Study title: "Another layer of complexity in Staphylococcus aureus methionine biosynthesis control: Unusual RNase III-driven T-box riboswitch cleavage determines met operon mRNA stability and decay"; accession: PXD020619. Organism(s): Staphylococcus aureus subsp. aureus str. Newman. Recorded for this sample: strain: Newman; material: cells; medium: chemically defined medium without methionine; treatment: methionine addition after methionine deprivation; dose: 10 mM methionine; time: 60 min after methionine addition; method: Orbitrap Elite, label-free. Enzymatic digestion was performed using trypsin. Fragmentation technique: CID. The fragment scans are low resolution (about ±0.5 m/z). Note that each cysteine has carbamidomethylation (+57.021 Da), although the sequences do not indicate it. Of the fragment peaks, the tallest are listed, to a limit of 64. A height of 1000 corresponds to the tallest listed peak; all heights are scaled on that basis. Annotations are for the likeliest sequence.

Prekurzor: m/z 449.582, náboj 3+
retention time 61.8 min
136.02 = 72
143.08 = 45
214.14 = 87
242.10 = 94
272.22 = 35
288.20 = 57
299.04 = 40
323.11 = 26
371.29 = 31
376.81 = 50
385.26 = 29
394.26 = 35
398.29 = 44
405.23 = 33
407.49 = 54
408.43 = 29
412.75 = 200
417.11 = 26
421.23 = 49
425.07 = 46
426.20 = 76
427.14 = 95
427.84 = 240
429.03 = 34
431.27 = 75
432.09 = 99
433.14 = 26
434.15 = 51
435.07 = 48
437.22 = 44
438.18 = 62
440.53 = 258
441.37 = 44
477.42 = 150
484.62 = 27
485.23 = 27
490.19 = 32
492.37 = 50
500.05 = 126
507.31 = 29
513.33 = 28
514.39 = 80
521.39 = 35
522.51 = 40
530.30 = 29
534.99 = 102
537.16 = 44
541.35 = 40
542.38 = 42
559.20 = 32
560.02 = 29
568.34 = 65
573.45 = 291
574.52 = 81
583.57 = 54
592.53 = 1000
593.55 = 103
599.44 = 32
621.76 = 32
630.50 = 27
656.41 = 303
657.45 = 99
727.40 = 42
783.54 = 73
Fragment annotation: 288.20 y2 | 514.39 y4 | 427.84 y7++ | 477.42 y8++ | 534.99 y9++ | 592.53 y10++ | 394.26 b3
Rank 1: YN[Deamidated]DVLVKPEIR
How sure: 0.98
PTMs: deamidation on N2
Molecular formula: C61H99N15O19
Source protein: Tryptophan--tRNA ligase (trpS, P67592)
Organism: Staphylococcus aureus
Neutral mass: 1345.724 Da
Order taken from the database: L5-K7, P8-E9, I10-R11